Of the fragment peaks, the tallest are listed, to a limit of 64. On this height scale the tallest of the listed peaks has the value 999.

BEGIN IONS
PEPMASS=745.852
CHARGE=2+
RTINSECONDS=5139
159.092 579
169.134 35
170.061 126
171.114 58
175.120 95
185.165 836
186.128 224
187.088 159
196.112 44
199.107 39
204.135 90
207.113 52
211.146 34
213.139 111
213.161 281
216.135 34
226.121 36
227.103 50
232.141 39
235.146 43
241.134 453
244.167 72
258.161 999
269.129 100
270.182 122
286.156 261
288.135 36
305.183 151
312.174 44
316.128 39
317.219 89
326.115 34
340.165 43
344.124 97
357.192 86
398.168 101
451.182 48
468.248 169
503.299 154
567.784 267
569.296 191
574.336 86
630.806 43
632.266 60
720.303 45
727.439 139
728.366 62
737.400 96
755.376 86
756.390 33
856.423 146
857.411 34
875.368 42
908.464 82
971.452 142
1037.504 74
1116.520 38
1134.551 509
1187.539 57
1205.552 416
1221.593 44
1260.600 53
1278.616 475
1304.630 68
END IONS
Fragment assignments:
ion	m/z
immonium W	159.092
y2	204.135
a2	258.161
b2	286.156
y3	305.183
b3	357.192
internal AYDT	451.182
y4	468.248
y5	569.296
y6	755.376
y7	856.423
y8	971.452
y10-H2O	1187.539
y10	1205.552
y11	1304.630
Candidate: WVAYDTWTYTGK 99%
Chemical formula: C72H95N15O20; Calculated mass: 1489.6878 Da; Cleavages seen: 10 of 11; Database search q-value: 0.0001; Protein match: beta-mannosidase (A0A8R1WI97); Protein positions: 76-87; Protein's organism: Bombyx mori

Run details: Biological source: Bombyx mori. Experimental condition: material: whole animal; time: pupa, day 3 post-pupation; stage: pupa. Protease for the digest: trypsin. Acquisition: HCD on Orbitrap Exploris 480.